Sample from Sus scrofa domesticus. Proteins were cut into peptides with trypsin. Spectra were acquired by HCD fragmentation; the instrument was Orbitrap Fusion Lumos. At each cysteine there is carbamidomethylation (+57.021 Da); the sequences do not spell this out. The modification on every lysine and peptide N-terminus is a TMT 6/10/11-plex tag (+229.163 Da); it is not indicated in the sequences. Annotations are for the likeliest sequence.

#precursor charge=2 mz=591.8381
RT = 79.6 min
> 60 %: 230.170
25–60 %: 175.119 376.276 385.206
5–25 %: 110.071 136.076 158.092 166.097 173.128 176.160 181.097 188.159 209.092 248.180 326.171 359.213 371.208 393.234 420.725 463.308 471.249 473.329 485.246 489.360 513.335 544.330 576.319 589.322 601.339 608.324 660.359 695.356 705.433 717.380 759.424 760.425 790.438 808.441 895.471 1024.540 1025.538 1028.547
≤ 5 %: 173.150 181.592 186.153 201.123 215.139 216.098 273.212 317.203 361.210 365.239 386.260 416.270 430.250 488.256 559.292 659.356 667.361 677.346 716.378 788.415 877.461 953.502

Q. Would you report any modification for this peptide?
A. No, nothing to report.

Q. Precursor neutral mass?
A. Taking the proton mass 1.00728 off the m/z and then multiplying by 2 gives 1181.662 Da.

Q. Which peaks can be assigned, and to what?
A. {"136.076": "imm. Y", "158.092": "y1-17", "175.119": "y1", "230.170": "tag ion", "365.239": "a1", "393.234": "b1", "608.324": "b3", "667.361": "a4", "677.346": "b4-18", "695.356": "b4", "790.438": "y7", "808.441": "b5", "877.461": "b6-18", "895.471": "b6"}

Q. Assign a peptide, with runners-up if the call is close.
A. YSQSISLR - 99%

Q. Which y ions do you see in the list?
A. y1 and y7.